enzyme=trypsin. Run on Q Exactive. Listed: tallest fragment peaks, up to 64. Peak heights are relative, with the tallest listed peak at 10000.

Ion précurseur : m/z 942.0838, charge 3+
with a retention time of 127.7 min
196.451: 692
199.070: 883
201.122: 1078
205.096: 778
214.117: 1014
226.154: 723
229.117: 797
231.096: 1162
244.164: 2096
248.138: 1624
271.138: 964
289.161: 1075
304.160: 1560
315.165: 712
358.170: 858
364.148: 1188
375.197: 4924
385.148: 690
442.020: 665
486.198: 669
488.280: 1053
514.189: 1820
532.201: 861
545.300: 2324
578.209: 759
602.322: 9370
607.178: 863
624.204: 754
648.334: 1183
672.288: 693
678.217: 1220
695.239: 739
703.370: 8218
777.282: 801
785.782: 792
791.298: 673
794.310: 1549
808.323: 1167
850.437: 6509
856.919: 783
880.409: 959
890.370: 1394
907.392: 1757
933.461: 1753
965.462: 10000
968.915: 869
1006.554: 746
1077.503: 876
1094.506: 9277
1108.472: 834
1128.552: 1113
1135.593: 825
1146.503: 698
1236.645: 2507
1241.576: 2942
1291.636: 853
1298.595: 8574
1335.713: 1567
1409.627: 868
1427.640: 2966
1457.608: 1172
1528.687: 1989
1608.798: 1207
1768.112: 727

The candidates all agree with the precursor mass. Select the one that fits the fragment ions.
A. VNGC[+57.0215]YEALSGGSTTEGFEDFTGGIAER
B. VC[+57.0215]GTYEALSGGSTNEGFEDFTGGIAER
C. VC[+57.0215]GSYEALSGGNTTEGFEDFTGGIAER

Pick A, VNGC[+57.0215]YEALSGGSTTEGFEDFTGGIAER.

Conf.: 99%
Matched peaks: 965.462 -> y9, 602.322 -> y6, 1094.506 -> y10, 1298.595 -> y12, 703.370 -> y7, 850.437 -> y8, 375.197 -> y3, 1427.640 -> y13, 1241.576 -> y11, 545.300 -> y5, 1528.687 -> y14, 907.392 -> b8, 304.160 -> y2, 794.310 -> b7, 890.370 -> b8-NH3, 364.148 -> int. YEA, 231.096 -> int. TE, 201.122 -> int. LS, 488.280 -> y4, 214.117 -> b2, 271.138 -> b3, 1409.627 -> y13-H2O, 358.170 -> y3-NH3, 1108.472 -> b11, 777.282 -> b7-NH3, 205.096 -> int. GF, 315.165 -> int. LSGG
Apparently also in the isolation window: QFGSEVTENSIFSTLPK (2+, m/z 942.47): 244.164 -> y2, 1006.554 -> y9, 1135.593 -> y10, 1236.645 -> y11, 1335.713 -> y12, 1608.798 -> y15